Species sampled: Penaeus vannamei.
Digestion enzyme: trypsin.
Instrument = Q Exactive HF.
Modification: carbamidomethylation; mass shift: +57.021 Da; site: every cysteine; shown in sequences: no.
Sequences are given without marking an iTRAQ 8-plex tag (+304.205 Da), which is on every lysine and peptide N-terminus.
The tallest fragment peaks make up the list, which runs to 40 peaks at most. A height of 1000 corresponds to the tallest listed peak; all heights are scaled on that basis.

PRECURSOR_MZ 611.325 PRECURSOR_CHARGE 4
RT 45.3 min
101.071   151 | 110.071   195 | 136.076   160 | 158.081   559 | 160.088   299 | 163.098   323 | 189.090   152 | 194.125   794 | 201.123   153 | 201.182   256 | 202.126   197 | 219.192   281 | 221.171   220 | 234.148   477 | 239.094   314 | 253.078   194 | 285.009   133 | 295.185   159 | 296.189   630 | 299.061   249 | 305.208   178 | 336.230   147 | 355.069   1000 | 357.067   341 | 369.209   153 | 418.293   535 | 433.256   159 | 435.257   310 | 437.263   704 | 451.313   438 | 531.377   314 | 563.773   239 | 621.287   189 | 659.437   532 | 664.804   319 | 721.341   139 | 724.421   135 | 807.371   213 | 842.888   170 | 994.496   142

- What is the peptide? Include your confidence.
  1. ILQVAGDLSN[Deamidated]DEDCKR (confident)

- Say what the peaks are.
  101.071 = imm Q | 305.208 = whole tag | 418.293 = b1 | 531.377 = b2 | 563.773 = y6++ | 621.287 = y7++ | 659.437 = b3 | 664.804 = y8++ | 721.341 = y9++ | 807.371 = y11++ | 842.888 = y12++ | 994.496 = y5-NH3

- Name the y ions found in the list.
  y6, y7, y8, y9, y11 and y12.

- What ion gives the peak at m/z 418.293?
  m/z 418.293 is labelled b1, which refers to the first residue (I), charge 1+.

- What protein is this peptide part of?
  Putative tropinone reductase 2-like (C7M84_014137, A0A423SU62), residues 90 to 105.